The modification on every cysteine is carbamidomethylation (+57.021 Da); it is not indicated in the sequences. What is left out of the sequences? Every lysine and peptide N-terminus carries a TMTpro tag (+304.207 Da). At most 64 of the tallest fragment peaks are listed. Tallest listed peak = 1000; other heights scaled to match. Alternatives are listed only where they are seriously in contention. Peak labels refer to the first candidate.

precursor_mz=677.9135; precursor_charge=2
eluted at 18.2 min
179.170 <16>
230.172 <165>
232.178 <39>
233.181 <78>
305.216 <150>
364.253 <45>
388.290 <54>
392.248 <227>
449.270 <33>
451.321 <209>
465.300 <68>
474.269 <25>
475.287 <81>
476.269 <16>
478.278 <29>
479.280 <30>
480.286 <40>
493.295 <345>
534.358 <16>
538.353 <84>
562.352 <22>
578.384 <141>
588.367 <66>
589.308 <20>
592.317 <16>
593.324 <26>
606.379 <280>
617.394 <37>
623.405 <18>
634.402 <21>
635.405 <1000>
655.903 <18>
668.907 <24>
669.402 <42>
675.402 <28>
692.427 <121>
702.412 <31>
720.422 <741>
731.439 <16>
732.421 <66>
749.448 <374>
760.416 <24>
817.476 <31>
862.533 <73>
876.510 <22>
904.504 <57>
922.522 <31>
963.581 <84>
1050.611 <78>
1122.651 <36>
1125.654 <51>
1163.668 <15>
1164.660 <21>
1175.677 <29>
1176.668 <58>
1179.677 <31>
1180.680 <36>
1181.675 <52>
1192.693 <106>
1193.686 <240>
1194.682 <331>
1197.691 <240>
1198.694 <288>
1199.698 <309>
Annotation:
- 451.321: y1+
- 538.353: y2+
- 635.405: y3+
- 749.448: y4+
- 862.533: y5+
- 963.581: y6+
- 392.248: b1+
- 493.295: b2+
- 606.379: b3+
- 720.422: b4+
- 817.476: b5+
- 904.504: b6+
- 617.394: y3-H2O+
- 731.439: y4-H2O+
- 732.421: y4-NH3+
- 475.287: b2-H2O+
- 588.367: b3-H2O+
- 702.412: b4-H2O+
- 364.253: a1+
- 465.300: a2+
- 578.384: a3+
- 692.427: a4+
- 876.510: a6+
- 668.907: prec-H2O++
- 669.402: prec-NH3++
- 305.216: whole tag
Top hit: STINPSK
Match confidence: 99%
Lower-ranked matches: n/a
Mods: only the fixed ones
Formula: C47[13C]14H105N11[15N]4O18
Theoretical neutral mass: 1353.8113 Da
Explained intensity: 62%
Protein: Nucleolar GTP-binding protein 2 (GNL2, Q13823)
Species: Homo sapiens
Order taken from the database: none

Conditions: Taxon: Homo sapiens. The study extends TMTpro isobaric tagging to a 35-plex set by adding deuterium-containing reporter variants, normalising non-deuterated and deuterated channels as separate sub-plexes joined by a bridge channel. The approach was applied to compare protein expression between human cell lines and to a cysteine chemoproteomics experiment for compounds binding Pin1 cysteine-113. Sample details: material: cells. The peptides result from digestion with trypsin. Which fragmentation method? HCD.